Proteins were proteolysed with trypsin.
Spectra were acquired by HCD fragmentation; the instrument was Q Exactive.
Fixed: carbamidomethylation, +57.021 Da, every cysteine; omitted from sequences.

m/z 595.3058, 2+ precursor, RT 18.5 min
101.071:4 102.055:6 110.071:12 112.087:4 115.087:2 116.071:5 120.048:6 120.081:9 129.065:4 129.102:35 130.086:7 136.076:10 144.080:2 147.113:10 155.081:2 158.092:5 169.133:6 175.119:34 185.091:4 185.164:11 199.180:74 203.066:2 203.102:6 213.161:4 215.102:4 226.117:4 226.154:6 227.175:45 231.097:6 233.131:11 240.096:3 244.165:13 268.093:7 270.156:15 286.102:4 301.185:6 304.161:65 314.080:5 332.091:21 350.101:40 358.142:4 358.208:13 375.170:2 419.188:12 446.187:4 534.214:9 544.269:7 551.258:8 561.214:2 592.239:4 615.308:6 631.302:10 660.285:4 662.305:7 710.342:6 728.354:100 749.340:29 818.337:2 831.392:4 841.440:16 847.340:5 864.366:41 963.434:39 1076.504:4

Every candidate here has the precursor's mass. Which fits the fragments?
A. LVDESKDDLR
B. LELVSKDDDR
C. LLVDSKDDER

It's C: LLVDSKDDER.

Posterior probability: 0.99
Fragment assignments: 102.055: imm(E); 112.087: imm(R-NH3); 158.092: y1-NH3; 175.119: y1; 185.164: LV-CO internal; 199.180: a2; 203.066: DS internal; 213.161: LV internal; 215.102: VD internal; 227.175: b2; 304.161: y2; 375.170: y6++; 419.188: y3; 446.187: DSKD internal; 534.214: y4; 662.305: y5; 749.340: y6; 847.340: y7-NH3; 864.366: y7; 963.434: y8